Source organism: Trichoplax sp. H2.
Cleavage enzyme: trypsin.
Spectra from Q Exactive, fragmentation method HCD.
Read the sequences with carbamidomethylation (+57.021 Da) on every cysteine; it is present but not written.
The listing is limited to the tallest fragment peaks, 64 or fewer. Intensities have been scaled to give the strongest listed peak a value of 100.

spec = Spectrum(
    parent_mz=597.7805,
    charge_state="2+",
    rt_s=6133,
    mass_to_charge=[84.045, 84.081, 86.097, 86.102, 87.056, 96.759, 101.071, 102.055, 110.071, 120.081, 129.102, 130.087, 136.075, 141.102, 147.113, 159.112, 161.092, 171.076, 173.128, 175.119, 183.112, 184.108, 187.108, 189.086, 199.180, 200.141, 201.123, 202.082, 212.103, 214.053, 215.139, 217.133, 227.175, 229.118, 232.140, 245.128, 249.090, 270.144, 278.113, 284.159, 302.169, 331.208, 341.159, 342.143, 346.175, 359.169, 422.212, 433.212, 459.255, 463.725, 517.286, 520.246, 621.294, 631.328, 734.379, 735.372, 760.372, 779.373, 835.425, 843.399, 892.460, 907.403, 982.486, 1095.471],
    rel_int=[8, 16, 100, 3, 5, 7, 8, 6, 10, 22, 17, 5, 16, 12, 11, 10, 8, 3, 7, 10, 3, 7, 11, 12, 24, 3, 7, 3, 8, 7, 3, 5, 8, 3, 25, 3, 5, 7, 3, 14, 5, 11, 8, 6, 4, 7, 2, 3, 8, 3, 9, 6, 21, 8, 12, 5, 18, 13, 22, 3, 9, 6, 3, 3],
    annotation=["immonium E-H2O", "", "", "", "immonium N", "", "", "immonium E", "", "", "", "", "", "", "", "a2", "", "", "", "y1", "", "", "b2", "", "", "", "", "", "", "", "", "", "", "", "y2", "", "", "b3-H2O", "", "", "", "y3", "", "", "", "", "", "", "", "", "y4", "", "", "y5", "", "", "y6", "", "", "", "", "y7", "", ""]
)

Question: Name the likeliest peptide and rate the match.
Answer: VSTM[Oxidation]ENWVGR, 99%
Further peaks fit a co-eluting peptide: NPFTITSSGNR/2 at m/z 597.30, with 212.103 -> b2 | 359.169 -> b3 | 433.212 -> y4 | 520.246 -> y5 | 621.294 -> y6 | 734.379 -> y7 | 835.425 -> y8 | 982.486 -> y9